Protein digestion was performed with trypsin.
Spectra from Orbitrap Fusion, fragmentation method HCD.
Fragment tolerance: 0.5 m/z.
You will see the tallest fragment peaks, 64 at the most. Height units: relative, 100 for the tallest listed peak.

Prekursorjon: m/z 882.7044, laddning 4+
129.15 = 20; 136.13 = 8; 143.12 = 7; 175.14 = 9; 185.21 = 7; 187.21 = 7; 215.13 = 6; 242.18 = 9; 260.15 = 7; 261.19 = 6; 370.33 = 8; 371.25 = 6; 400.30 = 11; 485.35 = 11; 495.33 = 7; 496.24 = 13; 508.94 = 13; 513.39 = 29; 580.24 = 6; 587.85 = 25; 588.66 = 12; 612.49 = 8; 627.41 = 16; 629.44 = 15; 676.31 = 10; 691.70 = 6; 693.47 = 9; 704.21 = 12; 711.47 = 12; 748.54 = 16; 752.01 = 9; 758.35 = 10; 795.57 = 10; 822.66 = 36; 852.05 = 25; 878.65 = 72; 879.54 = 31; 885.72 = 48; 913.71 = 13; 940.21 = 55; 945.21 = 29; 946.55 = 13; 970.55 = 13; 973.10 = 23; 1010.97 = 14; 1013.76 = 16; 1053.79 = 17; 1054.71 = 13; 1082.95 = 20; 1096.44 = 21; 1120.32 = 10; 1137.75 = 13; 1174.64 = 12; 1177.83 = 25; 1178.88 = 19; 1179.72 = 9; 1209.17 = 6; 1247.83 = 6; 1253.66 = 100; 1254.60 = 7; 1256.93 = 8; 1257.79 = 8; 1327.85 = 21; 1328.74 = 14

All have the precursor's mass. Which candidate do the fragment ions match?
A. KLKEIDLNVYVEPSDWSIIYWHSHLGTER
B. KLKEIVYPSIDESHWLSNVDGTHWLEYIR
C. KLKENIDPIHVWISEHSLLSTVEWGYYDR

Candidate B, KLKEIVYPSIDESHWLSNVDGTHWLEYIR. Ion matches (b and y): 11 for A, 30 for B and 11 for C.

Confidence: very high, 99%
Interpreted peaks: [(175.14, "y1"), (580.24, "y4"), (693.47, "y5"), (508.94, "y7^2"), (1174.64, "y9"), (587.85, "y9^2"), (795.57, "y13^2"), (852.05, "y14^2"), (945.21, "y15^2"), (1327.85, "y22^2"), (885.72, "y22^3"), (940.21, "y23^3"), (973.10, "y24^3"), (1053.79, "y26^3"), (1096.44, "y27^3"), (242.18, "b2"), (370.33, "b3"), (612.49, "b5"), (711.47, "b6"), (913.71, "b15^2"), (1120.32, "b19^2"), (1177.83, "b20^2"), (1256.93, "b22^2"), (1247.83, "b22-18^2"), (752.01, "b13^2 or y12^2"), (1013.76, "b17^2 or y16^2"), (136.13, "immonium Y")]